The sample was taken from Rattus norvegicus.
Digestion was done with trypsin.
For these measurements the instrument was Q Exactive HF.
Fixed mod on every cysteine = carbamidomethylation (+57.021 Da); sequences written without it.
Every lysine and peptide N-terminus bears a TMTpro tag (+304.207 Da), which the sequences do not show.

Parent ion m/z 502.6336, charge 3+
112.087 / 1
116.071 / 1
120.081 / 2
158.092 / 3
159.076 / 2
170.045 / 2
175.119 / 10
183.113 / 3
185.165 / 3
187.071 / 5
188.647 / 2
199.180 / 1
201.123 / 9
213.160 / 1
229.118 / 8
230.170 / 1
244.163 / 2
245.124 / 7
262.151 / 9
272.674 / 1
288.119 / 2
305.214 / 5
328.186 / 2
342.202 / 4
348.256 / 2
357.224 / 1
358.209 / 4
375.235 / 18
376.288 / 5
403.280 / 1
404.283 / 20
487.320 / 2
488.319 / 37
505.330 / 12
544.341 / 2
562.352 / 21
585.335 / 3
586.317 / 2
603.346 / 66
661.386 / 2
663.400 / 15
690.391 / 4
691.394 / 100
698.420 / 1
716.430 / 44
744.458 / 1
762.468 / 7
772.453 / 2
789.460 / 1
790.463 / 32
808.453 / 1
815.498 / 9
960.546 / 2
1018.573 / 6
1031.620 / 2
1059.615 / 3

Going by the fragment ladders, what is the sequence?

Charge 3+ and m/z 502.6336 put the neutral mass of the precursor at 1504.879 Da.

y ladder, starting at 19.018 for water plus a proton, read from the C-terminus:
y1 175.119: +156.101 = R
y2 262.151: +87.032 = S
y3 375.235: +113.084 = L/I
y4 488.319: +113.084 = L/I
y5 603.346: +115.027 = D
y6 716.430: +113.084 = L/I
y7 815.498: +99.068 = V
Subtract the last y ion from the whole peptide (MH+): 690.39 = a gap, left open

b fragments, read from the N-terminus, starting with one proton (1.007):
b1 404.283: +403.276 = V with the terminal +304.21
b2 505.330: +101.047 = T
b3 562.352: +57.022 = G
b4 691.394: +129.042 = E
b5 790.463: +99.069 = V
b7 1018.573: +228.110 = a gap that fits D + L/I, or E + V, or M + P (order open)

So the match is VTGEVLDILSR, and its mass works out to 1504.879 Da. The masses do not tell L from I, so that choice is not read from the ladders.

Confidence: firm, 99%
What each peak is: 175.12: y1; 262.15: y2; 375.24: y3; 488.32: y4; 603.35: y5; 716.43: y6; 815.50: y7; 404.28: b1; 505.33: b2; 562.35: b3; 691.39: b4; 790.46: b5; 1018.57: b7; 158.09: y1-NH3; 245.12: y2-NH3; 357.22: y3-H2O; 358.21: y3-NH3; 585.34: y5-H2O; 586.32: y5-NH3; 698.42: y6-H2O; 487.32: b2-H2O; 544.34: b3-H2O; 772.45: b5-H2O; 376.29: a1; 663.40: a4; 762.47: a5; 159.08: internal TG; 183.11: internal LS-H2O; 185.17: internal VL-CO; 187.07: internal GE; 201.12: internal LS; 213.16: internal VL; 229.12: internal EV; 288.12: internal TGE; 328.19: internal VLD; 342.20: internal EVL; 112.09: Imm-R-NH3; 305.21: cleaved tag